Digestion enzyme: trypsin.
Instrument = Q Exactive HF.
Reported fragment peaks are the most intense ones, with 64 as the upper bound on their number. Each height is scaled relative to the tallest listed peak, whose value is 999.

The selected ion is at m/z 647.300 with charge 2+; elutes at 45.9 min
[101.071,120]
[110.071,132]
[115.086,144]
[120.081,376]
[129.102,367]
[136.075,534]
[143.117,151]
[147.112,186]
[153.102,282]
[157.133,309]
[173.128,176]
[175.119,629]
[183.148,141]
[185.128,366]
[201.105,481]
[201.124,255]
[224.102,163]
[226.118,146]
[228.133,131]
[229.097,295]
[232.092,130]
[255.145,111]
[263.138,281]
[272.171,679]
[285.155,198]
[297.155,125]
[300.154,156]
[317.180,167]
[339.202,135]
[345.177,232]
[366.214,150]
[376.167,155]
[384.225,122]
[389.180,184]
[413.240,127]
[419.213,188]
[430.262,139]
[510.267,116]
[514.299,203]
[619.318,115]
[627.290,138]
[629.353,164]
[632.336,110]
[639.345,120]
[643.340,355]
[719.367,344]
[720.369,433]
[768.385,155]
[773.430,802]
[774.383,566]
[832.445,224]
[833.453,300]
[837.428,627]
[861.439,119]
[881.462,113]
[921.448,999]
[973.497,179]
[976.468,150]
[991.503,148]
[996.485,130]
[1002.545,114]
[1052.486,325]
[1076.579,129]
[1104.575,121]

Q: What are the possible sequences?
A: GSPMFMEIEPR (prob. 0.99)

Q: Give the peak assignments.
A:
| m/z | ion |
|---|---|
| 120.081 | imm(F) |
| 175.119 | y1 |
| 224.102 | b3-H2O |
| 255.145 | y2-NH3 |
| 272.171 | y2 |
| 376.167 | int(PMF) |
| 514.299 | y4 |
| 643.340 | y5 |
| 774.383 | y6 |
| 921.448 | y7 |
| 1052.486 | y8 |

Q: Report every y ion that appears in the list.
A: y1, y2, y4, y5, y6, y7 and y8.

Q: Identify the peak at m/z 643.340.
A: Ion: y5. m/z: 643.340. Corresponds to the last 5 residues (EIEPR), charge 1+.

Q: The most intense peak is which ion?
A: m/z 921.448 is labelled y7, which refers to the last 7 residues (FMEIEPR), charge 1+.

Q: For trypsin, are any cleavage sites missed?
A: Missed cleavages: none.